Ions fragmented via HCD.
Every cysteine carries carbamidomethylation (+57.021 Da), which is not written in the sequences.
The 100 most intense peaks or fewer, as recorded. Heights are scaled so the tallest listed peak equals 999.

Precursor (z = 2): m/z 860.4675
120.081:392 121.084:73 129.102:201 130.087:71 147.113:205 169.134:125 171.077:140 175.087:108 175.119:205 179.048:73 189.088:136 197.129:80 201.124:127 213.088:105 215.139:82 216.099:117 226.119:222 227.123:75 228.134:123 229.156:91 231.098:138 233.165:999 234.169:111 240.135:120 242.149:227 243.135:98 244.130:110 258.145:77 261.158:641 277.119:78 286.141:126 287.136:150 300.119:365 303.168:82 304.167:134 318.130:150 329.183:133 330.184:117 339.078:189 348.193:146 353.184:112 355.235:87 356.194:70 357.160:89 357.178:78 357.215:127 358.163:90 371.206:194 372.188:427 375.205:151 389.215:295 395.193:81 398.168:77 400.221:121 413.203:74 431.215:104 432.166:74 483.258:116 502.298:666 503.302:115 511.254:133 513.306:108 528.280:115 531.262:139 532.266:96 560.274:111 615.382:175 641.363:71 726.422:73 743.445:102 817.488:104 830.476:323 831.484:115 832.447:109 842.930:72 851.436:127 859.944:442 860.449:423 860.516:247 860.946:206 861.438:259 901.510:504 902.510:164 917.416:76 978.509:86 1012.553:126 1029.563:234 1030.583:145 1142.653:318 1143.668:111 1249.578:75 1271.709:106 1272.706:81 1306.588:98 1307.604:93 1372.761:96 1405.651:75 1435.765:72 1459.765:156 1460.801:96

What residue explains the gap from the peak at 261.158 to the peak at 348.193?
A difference of 87.035 is observed; it matches serine (S), residue mass 87.032.

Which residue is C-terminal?
Lysine (K)

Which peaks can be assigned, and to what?
147.113: y1+ +K; 389.215: y3+ +QN; 502.298: y4+ +L; 615.382: y5+ +I; 743.445: y6+ +Q; 830.476: y7+ +S; 901.510: y8+ +A; 1029.563: y9+ +Q; 1142.653: y10+ +L; 1271.709: y11+ +E; 1372.761: y12+ +T; 261.158: b2+ +FL; 348.193: b3+ +S; 1459.765: b13+; 129.102: y1-H2O+; 130.087: y1-NH3+; 244.130: y2-NH3+; 371.206: y3-H2O+; 372.188: y3-NH3+; 726.422: y6-NH3+; 1012.553: y9-NH3+; 560.274: b5-H2O+; 233.165: a2+; 171.077: int ST-H2O; 189.088: int ST; 201.124: int LS; 213.088: int TE-H2O; 215.139: int EL-CO; 216.099: int SQ; 231.098: int TE; 242.149: int LQ; 243.135: int EL; 287.136: int QAS; 300.119: int STE-H2O; 318.130: int STE; 329.183: int SQI; 355.235: int QIL; 356.194: int LQN; 400.221: int LQAS; 431.215: int LSTE; 120.081: immonium F; 121.084: immonium F isotope; 234.169: a2+ isotope; 503.302: y4+ isotope; 831.484: y7+ isotope; 902.510: y8+ isotope; 1272.706: y11+ isotope

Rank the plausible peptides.
FLSTELQASQILQNK [0.99]